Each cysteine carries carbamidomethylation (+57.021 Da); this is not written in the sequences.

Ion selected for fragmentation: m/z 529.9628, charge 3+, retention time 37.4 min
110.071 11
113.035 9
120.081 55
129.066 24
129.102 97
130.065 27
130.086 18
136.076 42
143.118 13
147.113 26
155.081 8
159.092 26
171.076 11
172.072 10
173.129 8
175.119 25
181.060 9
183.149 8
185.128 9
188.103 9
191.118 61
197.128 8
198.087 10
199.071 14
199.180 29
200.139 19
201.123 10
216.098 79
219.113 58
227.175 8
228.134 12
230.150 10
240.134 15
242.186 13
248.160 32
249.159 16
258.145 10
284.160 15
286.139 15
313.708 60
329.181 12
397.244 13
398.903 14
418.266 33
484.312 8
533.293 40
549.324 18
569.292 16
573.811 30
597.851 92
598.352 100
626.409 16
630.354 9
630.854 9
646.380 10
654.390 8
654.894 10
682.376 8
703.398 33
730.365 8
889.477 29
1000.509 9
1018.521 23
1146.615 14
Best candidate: TNIIKEWGIDGLTK (prob. 0.99)
Modifications: none | Theoretical neutral mass: 1586.8668 Da | Mass error: -0.1 ppm | Backbone bonds with an ion: 11 of 13 | Protein: Thiamine-phosphate synthase (thiE, B6ERB5) | Location: 137-150 | Precursor neutral mass: 1586.867 Da | Order not shown by the fragments: T1-N2, G11-L12
What each peak is: 129.102 y1-H2O; 216.098 b2; 533.293 y5; 418.266 y4; 703.398 y7; 248.160 y2; 573.811 y10²⁺; 889.477 y8; 159.092 imm W; 147.113 y1; 1018.521 y9; 130.086 y1-NH3; 286.139 int GID; 199.071 b2-NH3; 1146.615 y10; 329.181 b3; 646.380 y6; 198.087 b2-H2O; 230.150 y2-H2O; 258.145 y5-H2O²⁺; 201.123 y4-NH3²⁺; 630.854 y11²⁺ isotope; 1000.509 y9-H2O; 188.103 a2; 630.354 y11²⁺; 682.376 b6-NH3; 484.312 int IIKE

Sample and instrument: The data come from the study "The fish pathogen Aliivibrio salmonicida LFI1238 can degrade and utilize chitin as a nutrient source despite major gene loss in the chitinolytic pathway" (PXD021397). The sample was obtained from Aliivibrio salmonicida LFI1238. Experimental condition: strain: LFI1238; medium: minimal medium with 1% beta-chitin as sole carbon source; time: mid-exponential phase. Digest: trypsin. Tandem mass spectra were obtained on Q Exactive by means of HCD fragmentation.